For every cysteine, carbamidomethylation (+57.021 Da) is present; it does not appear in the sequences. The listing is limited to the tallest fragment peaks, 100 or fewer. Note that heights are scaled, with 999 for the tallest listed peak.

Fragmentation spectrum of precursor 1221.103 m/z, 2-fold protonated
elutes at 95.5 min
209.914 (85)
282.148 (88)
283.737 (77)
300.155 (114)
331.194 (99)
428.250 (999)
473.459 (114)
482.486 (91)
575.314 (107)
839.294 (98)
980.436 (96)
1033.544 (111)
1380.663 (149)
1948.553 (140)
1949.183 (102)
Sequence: FVEKEDLLSHFYETGAFPPSK, probability 60%
Explained peaks:
331.194	y3
428.250	y4
575.314	y5
1380.663	y12

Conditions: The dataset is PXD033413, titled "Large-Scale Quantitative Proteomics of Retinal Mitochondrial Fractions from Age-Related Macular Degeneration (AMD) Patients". The sample derives from Homo sapiens. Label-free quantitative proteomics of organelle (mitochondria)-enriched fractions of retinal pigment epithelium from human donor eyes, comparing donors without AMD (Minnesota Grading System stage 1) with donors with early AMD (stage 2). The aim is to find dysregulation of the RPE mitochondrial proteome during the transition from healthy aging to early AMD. Sample details: material: retinal pigment epithelium, organelle-enriched fraction; clinical group: early AMD (Minnesota Grading System stage 2). The proteins were cleaved with trypsin. Instrument: Orbitrap Fusion Lumos.